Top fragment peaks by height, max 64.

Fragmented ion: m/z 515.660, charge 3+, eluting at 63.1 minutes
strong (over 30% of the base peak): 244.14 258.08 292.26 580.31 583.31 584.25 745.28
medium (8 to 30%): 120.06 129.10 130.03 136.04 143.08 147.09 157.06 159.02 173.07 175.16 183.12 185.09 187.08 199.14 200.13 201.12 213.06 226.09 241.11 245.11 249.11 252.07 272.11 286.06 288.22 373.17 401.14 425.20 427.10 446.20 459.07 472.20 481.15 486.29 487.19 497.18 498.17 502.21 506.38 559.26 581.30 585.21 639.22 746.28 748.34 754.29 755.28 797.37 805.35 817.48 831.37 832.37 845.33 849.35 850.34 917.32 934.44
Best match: (+57.02)-LRPGVPATIPLVVR 0.60
Neutral mass: 1543.958 Da
Labelled peaks: 175.16 (y1) | 373.17 (y3) | 486.29 (y4) | 244.14 (y4^2+) | 583.31 (y5) | 292.26 (y5^2+) | 797.37 (y7) | 481.15 (b4) | 241.11 (b4^2+) | 580.31 (b5) | 748.34 (b7) | 849.35 (b8) | 425.20 (b8^2+) | 157.06 (y1-18) | 143.08 (a1) | 581.30 (b5 isotope) | 584.25 (y5 isotope) | 850.34 (b8 isotope)

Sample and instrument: Organism of origin: Exaiptasia diaphana. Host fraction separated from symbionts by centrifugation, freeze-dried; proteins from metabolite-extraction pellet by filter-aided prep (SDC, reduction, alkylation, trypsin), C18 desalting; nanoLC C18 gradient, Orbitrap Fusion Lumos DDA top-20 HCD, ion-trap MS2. Experimental condition: material: host tissue fraction (symbionts removed). enzyme=trypsin. The measurements used Orbitrap Fusion Lumos as the mass spectrometer and HCD for fragmentation. Fragment tolerance: 0.5 m/z.